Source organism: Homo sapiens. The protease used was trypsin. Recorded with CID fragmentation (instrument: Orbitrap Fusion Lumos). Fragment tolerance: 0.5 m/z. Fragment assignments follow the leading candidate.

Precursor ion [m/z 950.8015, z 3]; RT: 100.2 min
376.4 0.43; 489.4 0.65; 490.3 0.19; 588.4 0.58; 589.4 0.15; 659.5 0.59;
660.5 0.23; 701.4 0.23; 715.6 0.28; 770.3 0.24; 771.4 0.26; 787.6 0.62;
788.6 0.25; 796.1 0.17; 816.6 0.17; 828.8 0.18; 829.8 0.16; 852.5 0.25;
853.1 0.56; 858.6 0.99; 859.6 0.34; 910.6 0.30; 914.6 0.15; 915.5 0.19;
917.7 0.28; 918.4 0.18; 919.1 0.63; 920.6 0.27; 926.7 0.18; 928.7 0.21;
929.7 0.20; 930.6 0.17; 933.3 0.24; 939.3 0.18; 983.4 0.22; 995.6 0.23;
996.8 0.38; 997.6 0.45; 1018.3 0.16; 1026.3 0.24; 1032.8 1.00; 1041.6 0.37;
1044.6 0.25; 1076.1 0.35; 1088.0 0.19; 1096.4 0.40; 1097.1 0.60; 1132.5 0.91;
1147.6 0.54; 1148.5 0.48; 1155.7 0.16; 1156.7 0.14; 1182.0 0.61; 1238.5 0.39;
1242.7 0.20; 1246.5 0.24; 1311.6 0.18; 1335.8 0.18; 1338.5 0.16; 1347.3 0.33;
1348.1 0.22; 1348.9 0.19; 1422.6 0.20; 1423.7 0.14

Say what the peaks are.
376.4 (y1), 489.4 (y2), 490.3 (y2 13C), 588.4 (y3), 589.4 (y3 13C), 659.5 (y4), 660.5 (y4 13C), 787.6 (y5), 788.6 (y5 13C), 796.1 (b12-H2O++), 816.6 (b5), 852.5 (y13++), 858.6 (y6), 859.6 (y6 13C), 928.7 (b14++), 995.6 (y7), 996.8 (b15++), 1018.3 (y16++), 1032.8 (b16++), 1044.6 (y17-H2O++), 1096.4 (b17++), 1147.6 (b8), 1148.5 (b8 13C), 1155.7 (y8), 1156.7 (y8 13C), 1182.0 (b19++), 1238.5 (b20++), 1242.7 (y9), 1335.8 (b10), 1422.6 (b11), 1423.7 (b11 13C)

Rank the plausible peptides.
{"[TMT6plex]-LQC[Carbamidomethyl]NAESDSTSWSC[Carbamidomethyl]HAQAVLK[TMT6plex]": "firm"}

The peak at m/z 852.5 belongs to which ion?
m/z 852.5 is assigned as y13++, that is, the last 13 residues (STSWSCHAQAVLK), charge 2+.

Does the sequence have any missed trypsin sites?
Count: 0.

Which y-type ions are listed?
y1, y2, y3, y4, y5, y6, y7, y8, y9, y13 and y16.